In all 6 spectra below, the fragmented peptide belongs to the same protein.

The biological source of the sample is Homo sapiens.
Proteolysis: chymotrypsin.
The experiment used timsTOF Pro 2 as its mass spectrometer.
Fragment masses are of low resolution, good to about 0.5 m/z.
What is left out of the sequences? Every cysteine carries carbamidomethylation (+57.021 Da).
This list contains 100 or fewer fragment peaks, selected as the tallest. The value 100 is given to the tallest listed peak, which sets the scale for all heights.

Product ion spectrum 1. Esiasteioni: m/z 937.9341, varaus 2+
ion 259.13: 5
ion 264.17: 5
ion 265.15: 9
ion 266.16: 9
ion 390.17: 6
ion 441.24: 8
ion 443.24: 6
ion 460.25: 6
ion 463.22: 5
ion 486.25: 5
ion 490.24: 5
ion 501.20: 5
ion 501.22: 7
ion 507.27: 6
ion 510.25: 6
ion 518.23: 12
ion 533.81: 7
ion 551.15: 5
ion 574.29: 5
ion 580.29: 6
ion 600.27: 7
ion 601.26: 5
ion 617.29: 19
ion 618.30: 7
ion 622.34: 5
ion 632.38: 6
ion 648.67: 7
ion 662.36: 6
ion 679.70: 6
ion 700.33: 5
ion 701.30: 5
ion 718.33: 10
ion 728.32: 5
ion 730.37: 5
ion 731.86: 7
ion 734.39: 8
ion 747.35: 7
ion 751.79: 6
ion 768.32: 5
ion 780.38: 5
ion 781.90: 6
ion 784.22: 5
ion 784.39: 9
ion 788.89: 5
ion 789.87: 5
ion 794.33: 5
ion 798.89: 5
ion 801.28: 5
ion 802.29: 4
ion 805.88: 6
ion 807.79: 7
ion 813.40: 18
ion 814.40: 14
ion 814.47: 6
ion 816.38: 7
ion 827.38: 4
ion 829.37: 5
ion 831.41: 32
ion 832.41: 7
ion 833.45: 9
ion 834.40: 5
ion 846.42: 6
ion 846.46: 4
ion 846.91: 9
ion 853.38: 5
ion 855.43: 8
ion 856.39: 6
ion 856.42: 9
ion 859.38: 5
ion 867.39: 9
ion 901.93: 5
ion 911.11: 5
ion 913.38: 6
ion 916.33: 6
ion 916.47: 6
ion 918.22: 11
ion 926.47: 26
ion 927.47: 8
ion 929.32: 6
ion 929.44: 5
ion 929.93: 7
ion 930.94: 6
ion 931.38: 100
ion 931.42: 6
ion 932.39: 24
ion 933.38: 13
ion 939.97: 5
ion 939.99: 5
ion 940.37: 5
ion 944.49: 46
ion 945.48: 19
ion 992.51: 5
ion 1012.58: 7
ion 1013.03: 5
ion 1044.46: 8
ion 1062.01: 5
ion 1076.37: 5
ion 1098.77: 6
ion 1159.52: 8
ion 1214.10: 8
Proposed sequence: GSNMQVTLIPTHDSEVM[Oxidation] - near certain
Fragment matches:
m/z 931.38: y8
m/z 944.49: b9
m/z 831.41: b8
m/z 926.47: b9-H2O
m/z 617.29: b6
m/z 945.48: b9 M+1
m/z 813.40: b8-H2O
m/z 518.23: b5
m/z 718.33: b7
m/z 265.15: y2
m/z 734.39: y13-H2O^2
m/z 855.43: b16^2
m/z 1044.46: y9
m/z 501.22: b5-NH3
m/z 832.41: b8 M+1
m/z 600.27: b6-NH3
m/z 618.30: b6 M+1
m/z 390.17: b4
m/z 913.38: y8-H2O
m/z 463.22: y4-H2O
m/z 259.13: b3
m/z 490.24: a5
m/z 700.33: b7-H2O

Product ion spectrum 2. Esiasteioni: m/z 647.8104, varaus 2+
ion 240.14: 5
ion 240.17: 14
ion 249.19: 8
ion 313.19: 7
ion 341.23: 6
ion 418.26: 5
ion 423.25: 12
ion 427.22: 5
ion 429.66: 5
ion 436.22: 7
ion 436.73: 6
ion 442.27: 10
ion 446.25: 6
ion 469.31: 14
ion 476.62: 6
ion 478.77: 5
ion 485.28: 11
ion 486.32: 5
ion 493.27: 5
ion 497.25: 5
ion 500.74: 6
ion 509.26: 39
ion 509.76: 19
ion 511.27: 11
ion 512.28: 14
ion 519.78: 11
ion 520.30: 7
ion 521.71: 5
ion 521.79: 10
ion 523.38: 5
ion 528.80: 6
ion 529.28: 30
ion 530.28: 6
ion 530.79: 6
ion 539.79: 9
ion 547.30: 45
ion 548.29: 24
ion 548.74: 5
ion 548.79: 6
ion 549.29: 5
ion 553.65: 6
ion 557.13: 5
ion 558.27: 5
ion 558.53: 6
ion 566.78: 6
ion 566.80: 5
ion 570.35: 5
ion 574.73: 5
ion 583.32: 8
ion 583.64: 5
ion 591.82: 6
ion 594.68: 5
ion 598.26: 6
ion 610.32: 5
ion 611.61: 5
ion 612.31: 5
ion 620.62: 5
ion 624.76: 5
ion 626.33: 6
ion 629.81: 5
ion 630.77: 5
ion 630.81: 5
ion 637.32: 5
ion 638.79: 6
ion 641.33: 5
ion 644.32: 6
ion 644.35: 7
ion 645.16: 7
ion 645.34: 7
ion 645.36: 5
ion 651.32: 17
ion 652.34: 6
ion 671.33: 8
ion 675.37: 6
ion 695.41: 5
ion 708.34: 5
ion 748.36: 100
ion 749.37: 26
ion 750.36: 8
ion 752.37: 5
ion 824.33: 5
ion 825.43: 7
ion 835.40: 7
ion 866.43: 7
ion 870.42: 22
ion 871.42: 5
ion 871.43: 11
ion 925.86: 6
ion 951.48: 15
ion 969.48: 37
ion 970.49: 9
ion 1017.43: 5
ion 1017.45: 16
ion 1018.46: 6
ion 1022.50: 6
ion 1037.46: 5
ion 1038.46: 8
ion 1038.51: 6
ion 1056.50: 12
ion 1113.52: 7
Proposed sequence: EKTTSPPEVSGY - near certain
Fragment matches:
m/z 748.36: y7
m/z 547.30: b5
m/z 969.48: b9
m/z 529.28: b5-H2O
m/z 749.37: y7 M+1
m/z 870.42: b8
m/z 651.32: y6
m/z 951.48: b9-H2O
m/z 240.17: b2-H2O
m/z 1056.50: b10
m/z 485.28: b9^2
m/z 442.27: b4-H2O
m/z 970.49: b9 M+1
m/z 1038.46: b10-H2O
m/z 583.32: y11^2
m/z 1113.52: b11
m/z 644.35: b6
m/z 835.40: y8
m/z 626.33: b6-H2O
m/z 652.34: y6 M+1
m/z 341.23: b3-H2O
m/z 1037.46: y10
m/z 871.42: b8 M+1

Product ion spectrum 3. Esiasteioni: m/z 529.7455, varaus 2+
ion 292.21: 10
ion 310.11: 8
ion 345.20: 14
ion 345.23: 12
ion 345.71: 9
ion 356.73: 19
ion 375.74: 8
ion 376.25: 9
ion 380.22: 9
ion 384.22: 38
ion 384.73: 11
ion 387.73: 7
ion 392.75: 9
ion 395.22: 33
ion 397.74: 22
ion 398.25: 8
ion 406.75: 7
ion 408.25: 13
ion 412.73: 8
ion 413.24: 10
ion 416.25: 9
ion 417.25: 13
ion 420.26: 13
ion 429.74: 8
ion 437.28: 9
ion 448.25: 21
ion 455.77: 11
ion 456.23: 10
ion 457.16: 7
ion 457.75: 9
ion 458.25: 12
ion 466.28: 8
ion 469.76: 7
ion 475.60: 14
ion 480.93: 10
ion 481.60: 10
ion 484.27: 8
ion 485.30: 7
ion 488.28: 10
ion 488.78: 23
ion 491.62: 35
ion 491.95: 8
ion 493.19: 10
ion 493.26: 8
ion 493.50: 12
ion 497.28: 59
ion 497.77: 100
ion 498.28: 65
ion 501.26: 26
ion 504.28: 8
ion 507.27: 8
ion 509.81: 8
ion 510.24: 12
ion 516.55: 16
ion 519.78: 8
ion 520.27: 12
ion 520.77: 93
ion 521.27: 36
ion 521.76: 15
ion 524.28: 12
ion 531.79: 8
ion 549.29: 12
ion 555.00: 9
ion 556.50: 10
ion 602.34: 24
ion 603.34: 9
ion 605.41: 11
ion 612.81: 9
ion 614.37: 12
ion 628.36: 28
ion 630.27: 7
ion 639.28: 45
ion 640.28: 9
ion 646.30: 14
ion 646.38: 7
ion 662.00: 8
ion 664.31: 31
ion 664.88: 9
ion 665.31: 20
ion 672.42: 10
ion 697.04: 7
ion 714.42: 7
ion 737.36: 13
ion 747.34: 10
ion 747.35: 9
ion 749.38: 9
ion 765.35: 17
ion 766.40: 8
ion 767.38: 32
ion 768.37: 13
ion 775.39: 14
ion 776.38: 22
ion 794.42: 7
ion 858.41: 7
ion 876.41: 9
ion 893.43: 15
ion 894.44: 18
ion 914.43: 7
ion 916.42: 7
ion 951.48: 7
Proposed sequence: GSFKEDTKM[Oxidation] - near certain
Fragment matches:
m/z 520.77: p-H2O^2
m/z 639.28: y5
m/z 384.22: y6^2
m/z 395.22: y3
m/z 767.38: y6
m/z 664.31: b6
m/z 765.35: b7
m/z 893.43: b8
m/z 646.30: b6-H2O
m/z 420.26: b4
m/z 768.37: y6 M+1
m/z 510.24: y4
m/z 549.29: b5
m/z 747.34: b7-H2O
m/z 493.19: y4-NH3
m/z 292.21: b3
m/z 749.38: y6-H2O
m/z 640.28: y5 M+1
m/z 876.41: b8-NH3
m/z 766.40: b7 M+1
m/z 914.43: y7

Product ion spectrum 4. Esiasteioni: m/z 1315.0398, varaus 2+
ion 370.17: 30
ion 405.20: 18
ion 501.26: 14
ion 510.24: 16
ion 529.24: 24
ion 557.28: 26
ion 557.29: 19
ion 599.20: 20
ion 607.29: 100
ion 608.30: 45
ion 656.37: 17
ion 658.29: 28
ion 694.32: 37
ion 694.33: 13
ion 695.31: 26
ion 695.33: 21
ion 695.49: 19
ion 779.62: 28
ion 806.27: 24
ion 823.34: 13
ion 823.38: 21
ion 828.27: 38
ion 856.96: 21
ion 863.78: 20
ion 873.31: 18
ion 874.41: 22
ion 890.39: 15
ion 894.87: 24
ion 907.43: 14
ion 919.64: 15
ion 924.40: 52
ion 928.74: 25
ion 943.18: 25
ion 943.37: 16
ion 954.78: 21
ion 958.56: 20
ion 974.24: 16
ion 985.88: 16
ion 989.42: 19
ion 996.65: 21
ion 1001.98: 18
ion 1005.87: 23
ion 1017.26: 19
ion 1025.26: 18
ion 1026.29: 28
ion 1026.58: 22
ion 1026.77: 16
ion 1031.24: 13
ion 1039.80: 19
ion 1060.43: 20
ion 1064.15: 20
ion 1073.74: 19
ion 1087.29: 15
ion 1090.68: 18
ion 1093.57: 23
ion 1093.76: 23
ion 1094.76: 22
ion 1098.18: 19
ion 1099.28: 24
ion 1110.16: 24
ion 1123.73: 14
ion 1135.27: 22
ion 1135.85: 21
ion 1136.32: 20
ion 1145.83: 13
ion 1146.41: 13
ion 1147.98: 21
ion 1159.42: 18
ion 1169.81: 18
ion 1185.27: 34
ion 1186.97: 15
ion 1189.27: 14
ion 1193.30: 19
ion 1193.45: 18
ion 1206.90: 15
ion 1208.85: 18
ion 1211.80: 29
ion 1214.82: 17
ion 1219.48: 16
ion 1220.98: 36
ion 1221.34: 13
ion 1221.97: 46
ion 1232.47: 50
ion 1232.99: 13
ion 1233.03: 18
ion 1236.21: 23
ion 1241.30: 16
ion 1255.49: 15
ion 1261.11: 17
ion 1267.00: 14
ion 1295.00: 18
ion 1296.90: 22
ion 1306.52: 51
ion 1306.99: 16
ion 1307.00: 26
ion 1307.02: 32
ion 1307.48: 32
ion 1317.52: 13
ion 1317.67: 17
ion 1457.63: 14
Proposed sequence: STPRDVMSDETNNEETESPSQEF - near certain
Fragment matches:
m/z 607.29: y5
m/z 924.40: y8
m/z 1306.52: p-H2O^2
m/z 1232.47: b22^2
m/z 608.30: y5 M+1
m/z 694.32: y6
m/z 1220.98: y21^2
m/z 1307.02: p-NH3^2
m/z 557.28: b5
m/z 529.24: a5
m/z 874.41: b8
m/z 823.38: y7
m/z 989.42: b9
m/z 405.20: y3-H2O
m/z 656.37: b6
m/z 1219.48: b11
m/z 510.24: y4

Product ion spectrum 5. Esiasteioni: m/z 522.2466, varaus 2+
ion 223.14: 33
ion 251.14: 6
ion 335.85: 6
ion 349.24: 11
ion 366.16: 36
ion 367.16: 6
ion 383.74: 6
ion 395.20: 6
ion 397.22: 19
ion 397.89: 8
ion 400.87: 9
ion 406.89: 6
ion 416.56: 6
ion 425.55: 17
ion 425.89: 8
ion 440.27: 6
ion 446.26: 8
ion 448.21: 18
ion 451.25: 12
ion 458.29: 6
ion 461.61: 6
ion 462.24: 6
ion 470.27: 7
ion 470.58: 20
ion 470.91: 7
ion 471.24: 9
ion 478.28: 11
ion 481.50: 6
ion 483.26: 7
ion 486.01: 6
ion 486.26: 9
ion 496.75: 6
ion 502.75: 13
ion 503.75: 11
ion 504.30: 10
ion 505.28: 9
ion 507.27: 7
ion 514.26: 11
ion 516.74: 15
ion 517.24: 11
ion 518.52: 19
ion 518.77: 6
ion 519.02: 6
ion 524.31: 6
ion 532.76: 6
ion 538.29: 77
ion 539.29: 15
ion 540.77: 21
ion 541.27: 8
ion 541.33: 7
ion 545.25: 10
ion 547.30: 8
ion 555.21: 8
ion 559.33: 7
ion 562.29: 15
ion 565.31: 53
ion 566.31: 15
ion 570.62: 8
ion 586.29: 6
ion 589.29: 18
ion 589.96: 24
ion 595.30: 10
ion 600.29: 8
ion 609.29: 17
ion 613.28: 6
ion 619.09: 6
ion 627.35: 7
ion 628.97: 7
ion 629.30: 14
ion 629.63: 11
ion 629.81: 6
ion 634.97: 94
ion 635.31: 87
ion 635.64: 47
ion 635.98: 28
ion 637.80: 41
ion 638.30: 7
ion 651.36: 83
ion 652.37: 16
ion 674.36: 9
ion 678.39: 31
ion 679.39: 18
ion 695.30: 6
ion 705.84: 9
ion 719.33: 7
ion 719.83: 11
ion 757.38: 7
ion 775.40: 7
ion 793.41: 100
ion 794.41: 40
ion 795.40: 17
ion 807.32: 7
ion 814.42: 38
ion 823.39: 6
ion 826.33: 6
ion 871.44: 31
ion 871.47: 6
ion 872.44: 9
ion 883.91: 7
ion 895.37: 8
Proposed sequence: SYDISEKTT - near certain
Fragment matches:
m/z 793.41: y7
m/z 565.31: y5
m/z 794.41: y7 M+1
m/z 366.16: b3
m/z 223.14: a2
m/z 678.39: y6
m/z 397.22: y7^2
m/z 349.24: y3
m/z 478.28: y4
m/z 547.30: y5-H2O
m/z 775.40: y7-H2O
m/z 367.16: b3 M+1
m/z 823.39: b7
m/z 251.14: b2
m/z 695.30: b6

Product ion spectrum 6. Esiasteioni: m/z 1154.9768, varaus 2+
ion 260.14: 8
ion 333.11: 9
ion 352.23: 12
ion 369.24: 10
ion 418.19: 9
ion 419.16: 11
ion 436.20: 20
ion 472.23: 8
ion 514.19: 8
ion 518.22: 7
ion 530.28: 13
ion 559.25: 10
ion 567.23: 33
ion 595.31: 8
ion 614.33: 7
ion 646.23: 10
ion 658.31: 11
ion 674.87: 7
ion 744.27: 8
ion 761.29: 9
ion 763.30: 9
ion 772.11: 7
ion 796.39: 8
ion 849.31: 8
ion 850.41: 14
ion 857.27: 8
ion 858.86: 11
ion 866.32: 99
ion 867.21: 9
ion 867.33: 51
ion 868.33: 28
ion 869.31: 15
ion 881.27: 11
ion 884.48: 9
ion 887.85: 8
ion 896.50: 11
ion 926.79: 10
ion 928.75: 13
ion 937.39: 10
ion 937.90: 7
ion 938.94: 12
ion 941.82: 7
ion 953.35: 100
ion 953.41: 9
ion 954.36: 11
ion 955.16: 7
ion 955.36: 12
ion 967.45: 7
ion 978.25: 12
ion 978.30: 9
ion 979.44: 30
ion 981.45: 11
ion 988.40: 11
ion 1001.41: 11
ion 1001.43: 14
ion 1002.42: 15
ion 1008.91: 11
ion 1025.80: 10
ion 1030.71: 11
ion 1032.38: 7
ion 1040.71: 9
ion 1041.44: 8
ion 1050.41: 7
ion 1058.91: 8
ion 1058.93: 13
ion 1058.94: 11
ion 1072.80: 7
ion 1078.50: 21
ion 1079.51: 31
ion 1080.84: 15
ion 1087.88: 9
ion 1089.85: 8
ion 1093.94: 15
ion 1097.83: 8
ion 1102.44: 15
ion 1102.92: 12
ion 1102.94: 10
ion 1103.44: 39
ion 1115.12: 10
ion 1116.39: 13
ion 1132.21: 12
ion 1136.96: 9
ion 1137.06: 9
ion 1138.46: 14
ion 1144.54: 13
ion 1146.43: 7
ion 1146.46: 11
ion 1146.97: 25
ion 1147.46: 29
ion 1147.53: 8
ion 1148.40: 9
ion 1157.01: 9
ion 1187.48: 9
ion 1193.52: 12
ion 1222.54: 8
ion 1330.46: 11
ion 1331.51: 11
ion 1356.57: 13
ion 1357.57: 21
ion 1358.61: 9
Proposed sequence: HITENGPTEVDYSPSDMQDSS - near certain
Fragment matches:
m/z 953.35: y9
m/z 866.32: y8
m/z 567.23: y5
m/z 979.44: b9
m/z 1078.50: b10
m/z 436.20: y4
m/z 850.41: b8
m/z 1356.57: b12
m/z 1116.39: y10
m/z 352.23: b3
m/z 1193.52: b11
m/z 1330.46: y12
m/z 419.16: y4-NH3
m/z 1331.51: y12 M+1
m/z 418.19: y4-H2O
m/z 867.21: y8 M+1
m/z 849.31: y8-NH3
m/z 595.31: b5

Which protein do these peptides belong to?
Microtubule-associated protein 1B (MAP1B, P46821).